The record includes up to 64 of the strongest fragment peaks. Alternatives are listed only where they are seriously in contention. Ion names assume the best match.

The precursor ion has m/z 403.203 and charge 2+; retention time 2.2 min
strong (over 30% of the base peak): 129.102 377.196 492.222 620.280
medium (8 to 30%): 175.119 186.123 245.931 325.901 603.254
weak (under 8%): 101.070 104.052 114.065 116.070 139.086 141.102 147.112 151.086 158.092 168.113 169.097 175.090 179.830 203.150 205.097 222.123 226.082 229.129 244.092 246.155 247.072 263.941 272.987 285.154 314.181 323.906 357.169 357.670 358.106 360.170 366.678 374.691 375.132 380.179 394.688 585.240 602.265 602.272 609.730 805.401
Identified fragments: 175.119: y1 +R, 246.155: y2 +A, 377.196: y3 +M, 492.222: y4 +D, 620.280: y5 +Q, 374.691: y6(2+) +K, 186.123: b2 +GK, 314.181: b3 +Q, 158.092: y1-NH3, 229.129: y2-NH3, 360.170: y3-NH3, 602.272: y5-H2O, 603.254: y5-NH3, 168.113: b2-H2O, 169.097: b2-NH3, 394.688: precursor-NH3(2+), 805.401: precursor, 244.092: internal QD, 247.072: internal DM, 375.132: internal QDM, 101.070: Imm-Q, 104.052: Imm-M
ID: GKQDMAR
Estimated confidence: almost certain
Modified residues: none; Formula: C31H56N12O11S; Calculated monoisotopic mass: 804.3912 Da; Explained intensity: 61%; Order taken from the database: none

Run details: The proteins had been digested by trypsin. Instrument for these spectra: Orbitrap Fusion Lumos.